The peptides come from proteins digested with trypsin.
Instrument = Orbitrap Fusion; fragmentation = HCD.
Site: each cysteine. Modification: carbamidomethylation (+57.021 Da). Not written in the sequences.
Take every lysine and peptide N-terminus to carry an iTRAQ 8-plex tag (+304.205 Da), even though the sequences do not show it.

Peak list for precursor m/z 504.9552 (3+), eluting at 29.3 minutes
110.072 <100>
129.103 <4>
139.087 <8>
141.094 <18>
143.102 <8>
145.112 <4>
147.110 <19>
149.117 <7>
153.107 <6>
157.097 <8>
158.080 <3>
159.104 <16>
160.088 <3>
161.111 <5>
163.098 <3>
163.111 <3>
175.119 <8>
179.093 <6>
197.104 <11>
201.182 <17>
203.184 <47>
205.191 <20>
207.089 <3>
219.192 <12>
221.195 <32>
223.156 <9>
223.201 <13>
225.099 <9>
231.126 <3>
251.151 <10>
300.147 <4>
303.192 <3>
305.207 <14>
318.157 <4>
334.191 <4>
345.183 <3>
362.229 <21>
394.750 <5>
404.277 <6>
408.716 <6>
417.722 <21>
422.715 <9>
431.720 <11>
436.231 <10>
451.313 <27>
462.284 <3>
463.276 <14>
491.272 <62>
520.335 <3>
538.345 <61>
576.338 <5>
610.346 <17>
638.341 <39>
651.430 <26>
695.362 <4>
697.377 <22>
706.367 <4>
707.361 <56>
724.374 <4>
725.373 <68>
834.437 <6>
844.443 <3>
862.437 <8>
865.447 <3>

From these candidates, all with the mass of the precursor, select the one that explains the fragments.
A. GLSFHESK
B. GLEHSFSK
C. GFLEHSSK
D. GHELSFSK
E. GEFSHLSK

It's E: GEFSHLSK. Ion matches (b and y): 3 for A, 3 for B, 3 for C, 3 for D and 10 for E.

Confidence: 99%
Peak identities:
110.072	imm(H)
197.104	internal SH-CO
223.156	internal HL-CO
225.099	internal SH
251.151	internal HL
362.229	b1
394.750	y4^2+
422.715	b5-H2O^2+
431.720	b5^2+
451.313	y1
463.276	a2
491.272	b2
520.335	y2-H2O
538.345	y2
610.346	a3
638.341	b3
651.430	y3
697.377	a4
707.361	b4-H2O
725.373	b4
834.437	a5
862.437	b5